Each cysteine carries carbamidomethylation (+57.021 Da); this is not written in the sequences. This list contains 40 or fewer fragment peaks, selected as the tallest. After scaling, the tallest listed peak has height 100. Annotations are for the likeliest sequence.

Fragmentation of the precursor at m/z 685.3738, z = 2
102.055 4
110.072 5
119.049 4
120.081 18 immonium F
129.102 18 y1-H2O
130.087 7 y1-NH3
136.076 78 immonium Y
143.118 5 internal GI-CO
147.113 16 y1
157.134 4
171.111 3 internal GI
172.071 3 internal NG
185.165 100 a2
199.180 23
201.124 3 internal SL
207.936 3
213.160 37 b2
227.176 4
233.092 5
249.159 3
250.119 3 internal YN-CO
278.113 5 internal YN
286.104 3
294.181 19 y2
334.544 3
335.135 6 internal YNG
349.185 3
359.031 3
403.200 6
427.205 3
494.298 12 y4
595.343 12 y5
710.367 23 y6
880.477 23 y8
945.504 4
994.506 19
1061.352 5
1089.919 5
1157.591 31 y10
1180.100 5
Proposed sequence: VIYNGIDTSLFK
Estimated confidence: 0.99
Modified residues: none; Elemental formula: C64H100N14O19; Matched intensity: 79%; Protein: Mannosyltransferase (TPE_2273, S5ZQ25); Residues: 158-169; Neutral mass: 1368.733 Da; Order not fixed by the main ion series: V1-I2, Y3-N4, G5-I6, S9-L10

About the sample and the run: Sample conditions: organism: Treponema pedis; material: cell pellet. Proteins were proteolysed with trypsin. MS/MS acquired on Q Exactive.